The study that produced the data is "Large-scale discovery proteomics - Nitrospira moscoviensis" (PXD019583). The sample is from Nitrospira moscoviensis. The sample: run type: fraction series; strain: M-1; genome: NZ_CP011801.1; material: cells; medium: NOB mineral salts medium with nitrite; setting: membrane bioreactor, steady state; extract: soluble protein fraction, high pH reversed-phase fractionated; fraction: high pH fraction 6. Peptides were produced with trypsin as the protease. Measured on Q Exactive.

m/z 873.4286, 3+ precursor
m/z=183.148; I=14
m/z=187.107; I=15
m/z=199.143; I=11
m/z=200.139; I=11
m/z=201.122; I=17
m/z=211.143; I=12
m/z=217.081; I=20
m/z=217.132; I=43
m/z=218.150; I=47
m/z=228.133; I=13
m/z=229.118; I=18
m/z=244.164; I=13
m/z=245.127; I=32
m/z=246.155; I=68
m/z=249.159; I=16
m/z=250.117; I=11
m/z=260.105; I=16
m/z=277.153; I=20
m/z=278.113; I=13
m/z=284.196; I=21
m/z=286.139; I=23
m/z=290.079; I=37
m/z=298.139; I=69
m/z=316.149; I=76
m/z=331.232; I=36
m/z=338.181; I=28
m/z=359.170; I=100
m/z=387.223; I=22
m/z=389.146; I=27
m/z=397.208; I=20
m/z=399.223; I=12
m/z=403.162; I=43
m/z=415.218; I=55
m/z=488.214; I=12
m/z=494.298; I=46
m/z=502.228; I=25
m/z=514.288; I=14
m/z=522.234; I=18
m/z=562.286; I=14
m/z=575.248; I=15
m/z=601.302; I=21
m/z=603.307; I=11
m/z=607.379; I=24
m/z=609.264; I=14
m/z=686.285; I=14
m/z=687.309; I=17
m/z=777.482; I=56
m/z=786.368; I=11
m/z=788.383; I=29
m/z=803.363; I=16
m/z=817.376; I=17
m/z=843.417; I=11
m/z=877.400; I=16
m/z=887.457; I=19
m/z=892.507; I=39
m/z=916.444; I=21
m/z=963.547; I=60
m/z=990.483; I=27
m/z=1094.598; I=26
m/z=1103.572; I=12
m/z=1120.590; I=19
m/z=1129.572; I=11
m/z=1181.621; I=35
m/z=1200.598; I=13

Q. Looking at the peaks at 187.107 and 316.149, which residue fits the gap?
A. The residue mass of glutamate (E) is 129.043, which matches the gap of 129.042.

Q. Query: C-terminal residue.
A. Lysine (K)

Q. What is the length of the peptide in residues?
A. 23 residues.

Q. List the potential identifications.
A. VSEVVC[Carbamidomethyl]ELPFNYSMADGLLYIAK
Confidence in the match: 99%

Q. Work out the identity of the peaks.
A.
183.148	LP-CO internal
187.107	b2
199.143	VV internal
200.139	y2-H2O
201.122	y2-NH3
211.143	LP internal
217.081	SE internal
217.132	PF-CO internal
218.150	y2
229.118	EV internal
245.127	PF internal
249.159	LY-CO internal
250.117	NY-CO internal
260.105	VC[Carbamidomethyl] internal
277.153	LY internal
278.113	NY internal
284.196	GLL internal
286.139	DGL internal
290.079	C[Carbamidomethyl]E internal
298.139	b3-H2O
316.149	b3
331.232	y3
359.170	PFN internal
387.223	a4
389.146	VC[Carbamidomethyl]E internal
397.208	b4-H2O
399.223	DGLL internal
403.162	C[Carbamidomethyl]EL internal
415.218	b4
488.214	EVVC[Carbamidomethyl] internal
494.298	y4
514.288	b5
522.234	PFNY internal
607.379	y5
609.264	PFNYS internal
777.482	y7
803.363	b7
843.417	y15-NH3(2+)
892.507	y8
916.444	b8
963.547	y9
1094.598	y10
1181.621	y11

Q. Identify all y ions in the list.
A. y2, y3, y4, y5, y7, y8, y9, y10 and y11.

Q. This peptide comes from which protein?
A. Uncharacterized protein (NITMOv2_3622, A0A0K2GGQ1), residues 557 to 579.

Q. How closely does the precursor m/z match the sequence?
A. Using the theoretical m/z of 873.4342, one obtains an error of -6.4 ppm.

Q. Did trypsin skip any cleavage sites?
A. No missed sites.